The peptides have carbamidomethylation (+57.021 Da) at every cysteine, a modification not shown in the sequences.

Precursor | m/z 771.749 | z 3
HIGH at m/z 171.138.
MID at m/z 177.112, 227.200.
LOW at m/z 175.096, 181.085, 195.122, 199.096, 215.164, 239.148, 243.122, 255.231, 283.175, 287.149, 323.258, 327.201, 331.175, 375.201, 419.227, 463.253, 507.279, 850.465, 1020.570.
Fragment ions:
* 327.201 = b4
* 850.465 = y8
* 1020.570 = y10
Possible peptides:
1. GLGVGFCAFLATVAVEYALGIGK: weak, 60%

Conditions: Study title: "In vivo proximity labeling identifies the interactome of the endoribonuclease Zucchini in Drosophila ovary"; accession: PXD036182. The sample originates from Drosophila melanogaster. Ovaries lysed in SDS, acetone precipitated, urea denatured, reduced, alkylated, trypsin digested; biotinylated peptides enriched on streptavidin beads and eluted with acetonitrile/TFA; label-free LC-MS/MS on Orbitrap Eclipse. The sample: material: ovary; extract: streptavidin-enriched biotinylated peptides. The proteins were cleaved with trypsin. Instrument and fragmentation method: Orbitrap Eclipse, HCD.